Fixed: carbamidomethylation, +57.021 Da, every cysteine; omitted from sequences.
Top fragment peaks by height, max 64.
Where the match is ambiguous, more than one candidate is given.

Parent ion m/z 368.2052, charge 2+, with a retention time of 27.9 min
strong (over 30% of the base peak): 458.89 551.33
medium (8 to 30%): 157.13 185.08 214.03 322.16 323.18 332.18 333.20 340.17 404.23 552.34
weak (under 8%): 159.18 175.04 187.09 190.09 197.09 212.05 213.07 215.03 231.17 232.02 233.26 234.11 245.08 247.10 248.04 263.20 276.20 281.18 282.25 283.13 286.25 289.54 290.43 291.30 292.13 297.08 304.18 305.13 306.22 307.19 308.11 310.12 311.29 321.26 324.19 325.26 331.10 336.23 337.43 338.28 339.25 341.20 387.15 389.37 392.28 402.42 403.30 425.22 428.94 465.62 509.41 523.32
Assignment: ALFAGEK
Estimated confidence: 0.95
Close rivals: none close
Formula: C34H54N8O10
Calculated mass: 734.3963 Da
Precursor error: -0.6 ppm
Explained intensity: 42%
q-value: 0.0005
Source protein: Glucose-6-phosphate isomerase (TCDM_05039, V5DG44)
Residues: 132-138
Precursor neutral mass: 734.396 Da
Order not fixed by the main ion series: A1-L2, E6-K7
Explained peaks: 551.33 (y5), 185.08 (b2), 157.13 (a2), 552.34 (y5 isotope), 404.23 (y4), 332.18 (b3), 333.20 (y3), 276.20 (y2), 403.30 (b4), 304.18 (a3)

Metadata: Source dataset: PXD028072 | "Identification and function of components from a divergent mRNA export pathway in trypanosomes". The sample material stems from Trypanosoma cruzi Dm28c. Conditions of this sample: strain: Dm28c; treatment: pull-down bait TceIF4AIII. Proteolysis: trypsin. The spectra were recorded on LTQ Orbitrap XL ETD. Fragment tolerance: 0.5 m/z.